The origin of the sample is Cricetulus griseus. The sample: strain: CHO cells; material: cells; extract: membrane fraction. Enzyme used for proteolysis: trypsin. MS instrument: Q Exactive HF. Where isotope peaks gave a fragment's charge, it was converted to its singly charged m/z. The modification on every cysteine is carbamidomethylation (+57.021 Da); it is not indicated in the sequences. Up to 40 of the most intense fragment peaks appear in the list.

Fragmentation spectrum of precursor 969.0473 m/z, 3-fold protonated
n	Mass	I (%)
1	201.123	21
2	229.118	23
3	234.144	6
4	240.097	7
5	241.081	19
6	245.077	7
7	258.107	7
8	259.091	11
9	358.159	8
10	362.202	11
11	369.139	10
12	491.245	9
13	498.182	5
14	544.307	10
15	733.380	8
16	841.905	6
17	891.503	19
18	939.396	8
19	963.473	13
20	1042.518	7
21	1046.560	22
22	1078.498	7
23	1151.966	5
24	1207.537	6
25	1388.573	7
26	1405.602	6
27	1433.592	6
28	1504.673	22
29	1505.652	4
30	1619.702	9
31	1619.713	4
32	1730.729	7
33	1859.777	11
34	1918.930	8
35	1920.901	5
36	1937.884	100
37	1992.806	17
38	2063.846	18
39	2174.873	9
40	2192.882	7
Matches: {"EVEEFSEDDDDDESDDSEAEKQSQK": 0.60}
Observed mass: 2904.120 Da
Annotation: 229.118 b2, 201.123 a2, 362.202 y3, 358.159 b3